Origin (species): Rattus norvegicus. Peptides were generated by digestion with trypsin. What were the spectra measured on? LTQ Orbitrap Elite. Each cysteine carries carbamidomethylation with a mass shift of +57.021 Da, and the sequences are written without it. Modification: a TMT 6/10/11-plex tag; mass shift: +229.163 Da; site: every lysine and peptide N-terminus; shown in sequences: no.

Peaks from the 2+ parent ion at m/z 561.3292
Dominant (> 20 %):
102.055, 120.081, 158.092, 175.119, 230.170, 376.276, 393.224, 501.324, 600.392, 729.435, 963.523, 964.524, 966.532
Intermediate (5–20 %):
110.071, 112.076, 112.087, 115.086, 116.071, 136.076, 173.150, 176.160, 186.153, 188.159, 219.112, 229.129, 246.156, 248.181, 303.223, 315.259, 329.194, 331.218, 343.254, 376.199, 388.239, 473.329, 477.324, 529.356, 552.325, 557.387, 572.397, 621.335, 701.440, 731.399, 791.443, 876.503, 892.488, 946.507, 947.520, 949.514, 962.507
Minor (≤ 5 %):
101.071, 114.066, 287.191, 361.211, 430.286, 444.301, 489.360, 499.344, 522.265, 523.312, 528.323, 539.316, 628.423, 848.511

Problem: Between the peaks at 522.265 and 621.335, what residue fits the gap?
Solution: A difference of 99.070 is observed; it matches valine (V), residue mass 99.068.

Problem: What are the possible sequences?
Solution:
1) TGLVEFAR | 0.99

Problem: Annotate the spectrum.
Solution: {"175.119": "y1", "246.156": "y2", "393.224": "y3", "522.265": "y4", "621.335": "y5", "791.443": "y7", "331.218": "b1", "388.239": "b2", "501.324": "b3", "600.392": "b4", "729.435": "b5", "876.503": "b6", "158.092": "y1-NH3", "229.129": "y2-NH3", "376.199": "y3-NH3", "303.223": "a1", "473.329": "a3", "572.397": "a4", "701.440": "a5", "848.511": "a6", "552.325": "precursor-H2O++", "219.112": "internal FA", "102.055": "imm(E)", "112.087": "imm(R-NH3)", "120.081": "imm(F)", "230.170": "intact tag"}

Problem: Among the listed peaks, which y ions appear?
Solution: y1, y2, y3, y4, y5 and y7.